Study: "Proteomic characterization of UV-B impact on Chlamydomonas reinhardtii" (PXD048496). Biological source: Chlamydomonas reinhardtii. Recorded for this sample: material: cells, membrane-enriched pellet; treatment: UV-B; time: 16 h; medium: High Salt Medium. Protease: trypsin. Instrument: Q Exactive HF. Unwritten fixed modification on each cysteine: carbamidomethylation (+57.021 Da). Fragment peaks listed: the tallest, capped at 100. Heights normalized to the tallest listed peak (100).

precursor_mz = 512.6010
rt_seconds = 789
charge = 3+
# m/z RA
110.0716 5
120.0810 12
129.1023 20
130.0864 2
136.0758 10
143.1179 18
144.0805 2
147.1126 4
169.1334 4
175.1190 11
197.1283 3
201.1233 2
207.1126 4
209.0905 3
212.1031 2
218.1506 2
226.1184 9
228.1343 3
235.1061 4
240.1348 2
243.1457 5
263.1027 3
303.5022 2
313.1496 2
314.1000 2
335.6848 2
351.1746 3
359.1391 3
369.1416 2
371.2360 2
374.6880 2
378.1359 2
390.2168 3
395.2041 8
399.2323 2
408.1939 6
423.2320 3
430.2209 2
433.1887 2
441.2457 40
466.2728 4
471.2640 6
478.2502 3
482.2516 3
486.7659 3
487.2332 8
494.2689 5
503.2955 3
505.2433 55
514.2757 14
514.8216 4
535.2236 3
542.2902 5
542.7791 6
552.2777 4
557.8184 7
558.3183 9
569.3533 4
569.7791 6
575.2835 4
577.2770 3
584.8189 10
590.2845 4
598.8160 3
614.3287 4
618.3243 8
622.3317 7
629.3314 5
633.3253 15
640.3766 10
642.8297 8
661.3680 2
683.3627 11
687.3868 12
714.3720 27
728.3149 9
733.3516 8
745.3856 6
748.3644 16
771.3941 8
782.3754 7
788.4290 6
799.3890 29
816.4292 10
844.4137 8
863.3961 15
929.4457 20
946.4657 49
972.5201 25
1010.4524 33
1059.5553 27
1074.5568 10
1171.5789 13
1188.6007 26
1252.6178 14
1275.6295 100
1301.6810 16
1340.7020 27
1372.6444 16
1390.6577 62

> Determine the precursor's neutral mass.
In daltons, 1534.781, from (m/z − 1.00728) × 3.

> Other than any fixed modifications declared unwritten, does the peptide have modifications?
Yes, this peptide carries oxidation on M13.

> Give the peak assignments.
m/z 147.1126: y1
m/z 351.1746: y3
m/z 408.1939: y4
m/z 505.2433: y5
m/z 748.3644: y7
m/z 374.6880: y7 2+
m/z 863.3961: y8
m/z 1010.4524: y9
m/z 569.7791: y10 2+
m/z 1252.6178: y11
m/z 788.4290: b7
m/z 129.1023: y1-H2O
m/z 130.0864: y1-NH3
m/z 441.2457: y5-CH4SO
m/z 799.3890: y8-CH4SO
m/z 946.4657: y9-CH4SO
m/z 1074.5568: y10-CH4SO
m/z 1188.6007: y11-CH4SO
m/z 1301.6810: y12-CH4SO
m/z 771.3941: b7-NH3
m/z 1372.6444: b13-NH3
m/z 143.1179: a2
m/z 212.1031: internal PGG
m/z 359.1391: internal PGGM[Oxidation]
m/z 503.2955: internal INKF
m/z 120.0810: imm. F

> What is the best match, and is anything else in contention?
GIINKFDDKPGGM[Oxidation]K (confidence 99%)

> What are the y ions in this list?
y1, y3, y4, y5, y7, y8, y9, y10 and y11.

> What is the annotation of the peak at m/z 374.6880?
m/z 374.6880 = y7 2+; the last 7 residues (DKPGGMK), charge 2+.

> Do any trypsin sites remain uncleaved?
No cut occurred after K5, so the count is 1.

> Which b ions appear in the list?
b7.